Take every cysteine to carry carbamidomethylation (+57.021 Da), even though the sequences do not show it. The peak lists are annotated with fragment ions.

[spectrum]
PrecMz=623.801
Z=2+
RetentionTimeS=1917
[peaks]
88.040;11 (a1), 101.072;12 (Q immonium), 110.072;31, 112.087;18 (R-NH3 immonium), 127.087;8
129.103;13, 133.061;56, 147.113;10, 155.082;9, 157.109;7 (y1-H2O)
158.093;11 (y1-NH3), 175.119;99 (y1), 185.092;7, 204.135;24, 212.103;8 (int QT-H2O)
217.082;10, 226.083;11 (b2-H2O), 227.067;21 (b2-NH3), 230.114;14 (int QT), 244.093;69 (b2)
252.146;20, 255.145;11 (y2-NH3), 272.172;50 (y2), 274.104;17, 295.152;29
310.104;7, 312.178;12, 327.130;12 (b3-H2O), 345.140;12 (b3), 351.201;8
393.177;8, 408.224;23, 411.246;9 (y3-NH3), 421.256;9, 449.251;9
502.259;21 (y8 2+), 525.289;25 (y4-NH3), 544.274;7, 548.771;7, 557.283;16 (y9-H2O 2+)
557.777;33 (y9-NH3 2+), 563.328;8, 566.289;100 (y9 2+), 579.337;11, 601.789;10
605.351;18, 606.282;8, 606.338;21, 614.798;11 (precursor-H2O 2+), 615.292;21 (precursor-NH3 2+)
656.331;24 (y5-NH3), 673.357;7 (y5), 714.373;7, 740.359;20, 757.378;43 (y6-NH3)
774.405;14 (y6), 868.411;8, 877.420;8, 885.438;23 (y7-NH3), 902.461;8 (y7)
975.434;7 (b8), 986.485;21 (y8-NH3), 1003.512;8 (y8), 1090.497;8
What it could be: {"DQTQTMNRPR": "very high"}
Modifications: none
Molecular formula: C48H83N19O18S
Theoretical neutral mass: 1245.5884 Da
Share of listed intensity explained: 63%
Observed mass: 1245.587 Da
Order not fixed by the main ion series: M6-R8

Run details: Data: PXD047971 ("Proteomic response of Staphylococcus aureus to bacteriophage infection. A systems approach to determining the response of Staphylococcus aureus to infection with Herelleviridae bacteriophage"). Taxonomy: Staphylococcus aureus. Conditions of this sample: strain: SA191REV (sequence type 239); material: cells; medium: LB. The proteins had been digested by trypsin. The experiment used Q Exactive HF as its mass spectrometer.